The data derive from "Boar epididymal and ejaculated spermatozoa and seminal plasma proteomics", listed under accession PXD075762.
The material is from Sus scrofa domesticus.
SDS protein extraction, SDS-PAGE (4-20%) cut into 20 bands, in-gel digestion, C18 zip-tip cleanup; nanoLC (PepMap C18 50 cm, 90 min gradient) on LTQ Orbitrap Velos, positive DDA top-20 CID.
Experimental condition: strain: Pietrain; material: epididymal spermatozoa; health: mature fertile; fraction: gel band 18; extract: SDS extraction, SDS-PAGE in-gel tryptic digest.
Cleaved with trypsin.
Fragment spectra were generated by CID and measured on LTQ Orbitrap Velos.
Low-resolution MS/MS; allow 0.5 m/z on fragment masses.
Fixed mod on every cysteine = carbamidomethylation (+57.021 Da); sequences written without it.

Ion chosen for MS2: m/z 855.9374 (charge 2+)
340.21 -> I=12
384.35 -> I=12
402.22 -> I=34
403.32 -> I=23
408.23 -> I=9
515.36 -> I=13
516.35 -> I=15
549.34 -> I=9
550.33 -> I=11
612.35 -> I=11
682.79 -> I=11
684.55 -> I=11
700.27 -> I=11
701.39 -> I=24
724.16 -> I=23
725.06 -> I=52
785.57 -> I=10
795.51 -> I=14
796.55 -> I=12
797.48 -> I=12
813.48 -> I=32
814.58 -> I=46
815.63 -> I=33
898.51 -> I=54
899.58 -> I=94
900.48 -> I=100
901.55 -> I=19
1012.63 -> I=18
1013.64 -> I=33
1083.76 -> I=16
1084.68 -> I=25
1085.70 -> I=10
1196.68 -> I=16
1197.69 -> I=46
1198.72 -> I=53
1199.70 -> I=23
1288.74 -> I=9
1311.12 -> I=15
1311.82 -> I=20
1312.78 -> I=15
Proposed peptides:
  TYHINAIPTFQMFK: 0.90
Modifications: none | Chemical formula: C81H119N19O20S | Precursor mass error: +0.2 ppm | Explained intensity: 23% | Cleavages seen: 4 of 13 | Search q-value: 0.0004 | Organism: Sus scrofa | Measured neutral mass: 1709.860 Da | Residues whose order the peaks leave open: T1-Y2, N5-I7, P8-K14
Peak labels: [(898.51, "y7"), (1196.68, "y10 +NAI"), (724.16, "y12^2+ +HI"), (402.22, "b3 +TYH"), (515.36, "b4 +I"), (813.48, "b7 +NAI"), (408.23, "y3-17"), (384.35, "b3-18"), (612.35, "b5-17"), (795.51, "b7-18"), (700.27, "y5 or b6")]